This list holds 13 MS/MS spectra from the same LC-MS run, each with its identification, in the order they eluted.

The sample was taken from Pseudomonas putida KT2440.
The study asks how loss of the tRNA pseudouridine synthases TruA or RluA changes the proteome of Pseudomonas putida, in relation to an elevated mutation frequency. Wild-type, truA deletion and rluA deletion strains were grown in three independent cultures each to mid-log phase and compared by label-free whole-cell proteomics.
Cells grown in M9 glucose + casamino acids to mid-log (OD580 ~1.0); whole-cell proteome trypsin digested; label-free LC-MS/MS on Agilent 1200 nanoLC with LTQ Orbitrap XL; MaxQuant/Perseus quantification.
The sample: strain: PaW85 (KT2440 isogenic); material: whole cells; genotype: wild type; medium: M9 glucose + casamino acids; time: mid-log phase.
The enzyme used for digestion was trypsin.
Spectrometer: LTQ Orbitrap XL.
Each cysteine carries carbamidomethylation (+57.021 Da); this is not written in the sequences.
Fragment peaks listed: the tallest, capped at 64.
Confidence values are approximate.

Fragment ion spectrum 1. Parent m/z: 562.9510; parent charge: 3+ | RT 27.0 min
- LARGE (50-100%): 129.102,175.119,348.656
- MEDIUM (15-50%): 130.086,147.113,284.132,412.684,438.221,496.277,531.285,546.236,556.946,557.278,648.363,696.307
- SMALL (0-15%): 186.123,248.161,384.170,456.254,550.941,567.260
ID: GRSHEEAGSKDLATTK
Conf.: very high, 99%
Fragment assignments:
129.102 → y1-H2O
130.086 → y1-NH3
147.113 → y1
248.161 → y2
284.132 → b5++
348.656 → b6++
384.170 → b7++
412.684 → b8++
438.221 → b4
496.277 → y10++
556.946 → prec-H2O+++
557.278 → prec-NH3+++
567.260 → b5
648.363 → y6
696.307 → b6

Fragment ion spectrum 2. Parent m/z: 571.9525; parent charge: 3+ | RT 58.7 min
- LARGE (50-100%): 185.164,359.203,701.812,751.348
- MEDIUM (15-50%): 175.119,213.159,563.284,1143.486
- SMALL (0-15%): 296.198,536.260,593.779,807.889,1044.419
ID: VLVTDDNPRTEDPSR
Conf.: very high, 99%
Fragment assignments:
175.119 → y1
185.164 → a2
213.159 → b2
359.203 → y3
536.260 → y9++
593.779 → y10++
701.812 → y12++
751.348 → y13++
807.889 → y14++

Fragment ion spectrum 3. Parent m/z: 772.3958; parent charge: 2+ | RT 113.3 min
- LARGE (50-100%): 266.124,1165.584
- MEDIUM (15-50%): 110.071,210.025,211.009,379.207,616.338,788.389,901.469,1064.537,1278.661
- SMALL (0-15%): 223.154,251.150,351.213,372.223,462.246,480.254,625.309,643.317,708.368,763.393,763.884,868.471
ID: AGHLTYLGDAEIGAR
Conf.: very high, 99%
Fragment assignments:
110.071 → imm H
223.154 → int(HL-CO)
251.150 → int(HL)
266.124 → b3
351.213 → a4
379.207 → b4
462.246 → b5-H2O
480.254 → b5
616.338 → y6
625.309 → b6-H2O
643.317 → b6
708.368 → y13++
763.393 → prec-H2O++
763.884 → prec-NH3++
788.389 → y8
901.469 → y9
1064.537 → y10
1165.584 → y11
1278.661 → y12

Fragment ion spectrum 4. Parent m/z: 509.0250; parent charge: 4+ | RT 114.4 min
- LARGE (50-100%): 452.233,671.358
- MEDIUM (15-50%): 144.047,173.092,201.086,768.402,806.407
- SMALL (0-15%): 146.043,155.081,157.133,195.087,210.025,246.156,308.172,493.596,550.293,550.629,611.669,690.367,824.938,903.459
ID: AEAILGHPVEVISGREEAR
Conf.: high, 90%
Fragment assignments:
173.092 → a2
195.087 → int(GH)
201.086 → b2
246.156 → y2
308.172 → int(LGH)
493.596 → y13+++
550.293 → y15+++
550.629 → y15+++ isotope
611.669 → y17+++
671.358 → y12++
768.402 → y14++
824.938 → y15++

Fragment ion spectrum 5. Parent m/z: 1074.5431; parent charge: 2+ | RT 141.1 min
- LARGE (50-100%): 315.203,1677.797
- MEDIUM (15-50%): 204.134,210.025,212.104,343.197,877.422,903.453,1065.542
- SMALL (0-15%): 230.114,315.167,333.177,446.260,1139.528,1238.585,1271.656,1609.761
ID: ATGIKPVQDVFDSNETLEGK
Conf.: high, 90%
Fragment assignments:
204.134 → y2
212.104 → b3-H2O
230.114 → b3
315.167 → y3-H2O
315.203 → a4
333.177 → y3
343.197 → b4
446.260 → y4
877.422 → y8
903.453 → y16++
1065.542 → prec-H2O++
1139.528 → y10
1238.585 → y11
1271.656 → b12
1677.797 → y15

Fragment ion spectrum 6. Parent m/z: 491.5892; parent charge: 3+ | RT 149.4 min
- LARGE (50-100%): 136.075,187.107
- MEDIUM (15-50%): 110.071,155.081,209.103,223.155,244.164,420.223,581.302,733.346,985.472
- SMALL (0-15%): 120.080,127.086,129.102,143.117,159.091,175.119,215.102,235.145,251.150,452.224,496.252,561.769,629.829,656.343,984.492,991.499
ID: DVPGISFTHFQPK
Conf.: high, 90%
Fragment assignments:
110.071 → imm H
120.080 → imm F
127.086 → int(PG-CO)
129.102 → y1-H2O
155.081 → int(PG)
187.107 → a2
215.102 → b2
244.164 → y2
420.223 → y11+++
496.252 → y8++
581.302 → y10++
629.829 → y11++
656.343 → y5
991.499 → y8

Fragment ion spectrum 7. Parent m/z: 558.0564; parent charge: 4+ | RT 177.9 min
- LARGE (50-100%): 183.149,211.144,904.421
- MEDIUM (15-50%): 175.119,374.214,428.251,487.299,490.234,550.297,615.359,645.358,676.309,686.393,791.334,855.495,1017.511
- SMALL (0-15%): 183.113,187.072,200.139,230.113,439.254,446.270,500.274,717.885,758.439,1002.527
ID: GILQQVVTQYPGTSAAQLAQR
Conf.: high, 90%
Fragment assignments:
175.119 → y1
230.113 → int(SAA)
374.214 → y3
428.251 → int(QVVT)
487.299 → y4
550.297 → y11++
615.359 → y5
686.393 → y6
1002.527 → y10

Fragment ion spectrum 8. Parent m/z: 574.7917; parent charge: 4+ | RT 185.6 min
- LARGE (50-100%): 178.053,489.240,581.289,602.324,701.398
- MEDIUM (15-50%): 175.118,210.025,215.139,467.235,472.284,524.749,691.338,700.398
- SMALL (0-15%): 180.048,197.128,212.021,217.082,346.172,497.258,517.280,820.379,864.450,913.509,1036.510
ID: TDVLHQLDNVLDLEGHANHR
Conf.: high, 90%
Fragment assignments:
175.118 → y1
217.082 → b2
346.172 → y6++
467.235 → y8++
497.258 → y4
524.749 → y9++
581.289 → y10++
691.338 → y6
820.379 → y7
1036.510 → b9

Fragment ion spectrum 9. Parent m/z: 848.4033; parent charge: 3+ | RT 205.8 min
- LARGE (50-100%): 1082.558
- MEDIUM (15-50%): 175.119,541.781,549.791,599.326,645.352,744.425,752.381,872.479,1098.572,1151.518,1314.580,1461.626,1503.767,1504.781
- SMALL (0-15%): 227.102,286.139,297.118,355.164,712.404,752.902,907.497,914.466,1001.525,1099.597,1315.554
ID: RSDLESFMGQYFPASDIPQQAR
Conf.: high, 90%
Fragment assignments:
175.119 → y1
541.781 → y10++
599.326 → y5
712.404 → y6
914.466 → y8
1082.558 → y10
1151.518 → b10
1314.580 → b11
1461.626 → b12

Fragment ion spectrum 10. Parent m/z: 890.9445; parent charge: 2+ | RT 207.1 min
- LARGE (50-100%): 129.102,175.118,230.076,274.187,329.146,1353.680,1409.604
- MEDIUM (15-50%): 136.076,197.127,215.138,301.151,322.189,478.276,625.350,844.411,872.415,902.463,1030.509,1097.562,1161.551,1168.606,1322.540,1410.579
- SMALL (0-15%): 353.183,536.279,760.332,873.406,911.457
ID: DGGVVGQASVDFINQFK
Conf.: high, 90%
Fragment assignments:
129.102 → y1-H2O
230.076 → b3
301.151 → a4
329.146 → b4
536.279 → y4
911.457 → y7
1097.562 → y9
1168.606 → y10
1353.680 → y12

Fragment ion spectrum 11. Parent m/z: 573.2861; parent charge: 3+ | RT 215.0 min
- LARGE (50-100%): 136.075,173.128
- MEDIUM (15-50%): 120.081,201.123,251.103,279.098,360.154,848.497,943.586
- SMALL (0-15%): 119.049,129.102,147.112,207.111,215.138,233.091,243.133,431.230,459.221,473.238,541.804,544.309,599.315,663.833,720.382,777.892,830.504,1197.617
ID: YDIEDSFGIDRLFK
Conf.: very high, 99%
Fragment assignments:
120.081 → imm F
129.102 → y1-H2O
136.075 → imm Y
147.112 → y1
215.138 → int(IE-CO)
243.133 → int(IE)
251.103 → a2
279.098 → b2
541.804 → y9++
599.315 → y10++
663.833 → y11++
720.382 → y12++
777.892 → y13++
830.504 → y7-H2O
848.497 → y7
1197.617 → y10

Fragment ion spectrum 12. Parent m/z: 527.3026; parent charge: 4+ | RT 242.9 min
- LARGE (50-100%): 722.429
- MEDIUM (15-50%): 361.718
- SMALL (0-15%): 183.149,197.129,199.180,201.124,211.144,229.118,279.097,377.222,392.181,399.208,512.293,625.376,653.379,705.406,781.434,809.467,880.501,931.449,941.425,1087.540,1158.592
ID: AGVGIHFVVYDLIPLLHSR
Conf.: high, 90%
Fragment assignments:
183.149 → int(IP-CO)
201.124 → int(DL-CO)
211.144 → int(IP)
229.118 → int(DL)
279.097 → int(YD)
361.718 → y6++
392.181 → int(YDL)
399.208 → y3
512.293 → y4
625.376 → y5
705.406 → y6-NH3
722.429 → y6
781.434 → b8
880.501 → b9
1158.592 → b11

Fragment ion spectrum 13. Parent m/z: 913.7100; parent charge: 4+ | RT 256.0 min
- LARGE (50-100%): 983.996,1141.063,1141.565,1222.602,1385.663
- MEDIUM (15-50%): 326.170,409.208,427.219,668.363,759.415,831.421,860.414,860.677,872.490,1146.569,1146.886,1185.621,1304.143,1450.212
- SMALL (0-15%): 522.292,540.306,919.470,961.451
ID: LTPDLTLQYYYSNLEDFYKQHFLGATHVFK
Conf.: high, 90%
Fragment assignments:
326.170 → int(PDL)
409.208 → b4-H2O
427.219 → b4
522.292 → b5-H2O
540.306 → b5
668.363 → int(PDLTLQ)
759.415 → y7
872.490 → y8
919.470 → y15++
983.996 → y16++
1141.063 → y19++
1141.565 → y19++ isotope
1146.569 → y28+++
1222.602 → y20++
1304.143 → y21++
1385.663 → y22++